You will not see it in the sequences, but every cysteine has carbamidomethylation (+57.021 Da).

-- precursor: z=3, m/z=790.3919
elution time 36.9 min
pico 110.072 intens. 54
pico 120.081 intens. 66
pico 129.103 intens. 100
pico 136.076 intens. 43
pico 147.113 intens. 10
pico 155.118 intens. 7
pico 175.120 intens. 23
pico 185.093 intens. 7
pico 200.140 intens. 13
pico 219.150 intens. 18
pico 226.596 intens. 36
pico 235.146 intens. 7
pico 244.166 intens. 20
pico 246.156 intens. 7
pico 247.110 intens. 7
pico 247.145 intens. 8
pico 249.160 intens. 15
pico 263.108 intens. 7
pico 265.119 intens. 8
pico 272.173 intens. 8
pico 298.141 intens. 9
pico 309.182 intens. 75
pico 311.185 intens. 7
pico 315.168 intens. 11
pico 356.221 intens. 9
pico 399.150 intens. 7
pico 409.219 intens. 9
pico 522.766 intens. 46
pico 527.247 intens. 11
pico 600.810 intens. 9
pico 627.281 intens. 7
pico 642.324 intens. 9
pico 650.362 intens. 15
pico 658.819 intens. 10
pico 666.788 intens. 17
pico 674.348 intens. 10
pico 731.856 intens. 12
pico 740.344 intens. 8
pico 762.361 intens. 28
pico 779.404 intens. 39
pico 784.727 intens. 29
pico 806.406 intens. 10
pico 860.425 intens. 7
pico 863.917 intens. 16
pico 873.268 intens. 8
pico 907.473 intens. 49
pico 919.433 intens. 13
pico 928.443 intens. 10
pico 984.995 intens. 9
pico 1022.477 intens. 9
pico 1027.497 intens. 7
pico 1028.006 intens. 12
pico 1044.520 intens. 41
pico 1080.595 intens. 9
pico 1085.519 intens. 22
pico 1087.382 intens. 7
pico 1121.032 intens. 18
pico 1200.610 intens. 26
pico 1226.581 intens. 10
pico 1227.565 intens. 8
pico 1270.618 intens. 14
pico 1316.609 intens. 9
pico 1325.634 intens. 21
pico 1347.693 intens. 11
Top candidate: KADSLQDTYFGVHQEQLYAR (99%)
PTMs: none | Chemical formula: C105H157N29O34 | Calculated mass: 2368.1448 Da | Observed mass: 2368.154 Da
Ion assignments: H immonium at 110.072; F immonium at 120.081; Y immonium at 136.076; y1 at 175.120; b2 at 200.140; y2 at 246.156; TY-H2O internal at 247.110; TY internal at 265.119; b3-NH3 at 298.141; b3 at 315.168; y3 at 409.219; y8++ at 522.766; y10++ at 600.810; y5 at 650.362; y11++ at 674.348; b13++ at 731.856; b7-H2O at 740.344; y6 at 779.404; precursor-NH3+++ at 784.727; y13++ at 806.406; y14++ at 863.917; y7 at 907.473; y15-NH3++ at 919.433; b9 at 1022.477; y8-NH3 at 1027.497; y17++ at 1028.006; y8 at 1044.520; y18++ at 1085.519; y19++ at 1121.032; y10 at 1200.610; b11 at 1226.581; b12 at 1325.634; y11 at 1347.693

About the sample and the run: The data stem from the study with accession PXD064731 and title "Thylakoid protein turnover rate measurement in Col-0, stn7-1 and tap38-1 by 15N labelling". Organism(s): Arabidopsis thaliana. Sample conditions: strain: Col-0; genotype: wild type; treatment: 15N metabolic labelling. Proteins were proteolysed with trypsin. Measured on Orbitrap Exploris 240 (HCD).